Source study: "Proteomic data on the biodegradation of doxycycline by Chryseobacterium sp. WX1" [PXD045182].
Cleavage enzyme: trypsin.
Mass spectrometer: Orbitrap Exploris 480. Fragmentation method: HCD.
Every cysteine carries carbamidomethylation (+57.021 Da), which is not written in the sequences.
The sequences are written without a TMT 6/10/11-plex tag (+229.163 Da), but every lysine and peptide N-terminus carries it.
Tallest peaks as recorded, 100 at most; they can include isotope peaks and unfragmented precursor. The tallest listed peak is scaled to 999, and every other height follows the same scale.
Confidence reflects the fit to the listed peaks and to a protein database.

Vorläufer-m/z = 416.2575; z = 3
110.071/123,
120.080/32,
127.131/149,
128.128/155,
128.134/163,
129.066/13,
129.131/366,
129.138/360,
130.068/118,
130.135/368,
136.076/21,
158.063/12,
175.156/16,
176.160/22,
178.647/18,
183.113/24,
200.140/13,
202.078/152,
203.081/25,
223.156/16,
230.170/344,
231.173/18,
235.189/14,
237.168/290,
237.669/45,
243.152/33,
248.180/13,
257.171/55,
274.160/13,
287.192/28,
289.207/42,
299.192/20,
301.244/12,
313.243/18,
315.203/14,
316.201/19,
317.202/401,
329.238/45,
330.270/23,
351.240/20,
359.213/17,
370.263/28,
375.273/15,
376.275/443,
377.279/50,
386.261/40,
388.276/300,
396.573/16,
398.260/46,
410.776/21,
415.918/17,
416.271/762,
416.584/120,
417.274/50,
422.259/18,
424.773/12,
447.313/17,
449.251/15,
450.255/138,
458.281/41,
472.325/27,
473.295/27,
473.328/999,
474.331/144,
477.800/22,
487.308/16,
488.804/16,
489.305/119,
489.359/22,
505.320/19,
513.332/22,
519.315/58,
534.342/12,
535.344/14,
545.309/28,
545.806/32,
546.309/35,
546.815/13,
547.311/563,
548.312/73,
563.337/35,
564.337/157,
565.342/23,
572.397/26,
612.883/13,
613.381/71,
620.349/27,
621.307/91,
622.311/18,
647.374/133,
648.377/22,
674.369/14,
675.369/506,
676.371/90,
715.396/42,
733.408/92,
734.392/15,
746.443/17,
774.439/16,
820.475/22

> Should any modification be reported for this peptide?
No modification to report.

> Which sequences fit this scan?
SVMQVPK [good, 95%]

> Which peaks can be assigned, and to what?
| m/z | ion |
|---|---|
| 127.131 | tag reporter |
| 128.128 | tag reporter |
| 128.134 | tag reporter |
| 129.131 | tag reporter |
| 129.138 | tag reporter |
| 130.135 | tag reporter |
| 230.170 | tag ion |
| 231.173 | tag ion isotope |
| 237.168 | y2++ |
| 237.669 | y2++ isotope |
| 289.207 | a1+ |
| 317.202 | b1+ |
| 376.275 | y1+ |
| 377.279 | y1+ isotope |
| 388.276 | a2+ |
| 398.260 | b2-H2O+ |
| 473.328 | y2+ |
| 474.331 | y2+ isotope |
| 519.315 | a3+ |
| 547.311 | b3+ |
| 548.312 | b3+ isotope |
| 572.397 | y3+ |
| 647.374 | a4+ |
| 648.377 | a4+ isotope |
| 675.369 | b4+ |
| 676.371 | b4+ isotope |
| 746.443 | a5+ |
| 774.439 | b5+ |

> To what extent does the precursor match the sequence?
The calculated m/z equals 416.2580; accordingly, the error equals -1.1 ppm.

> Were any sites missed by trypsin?
Missed cleavages: none.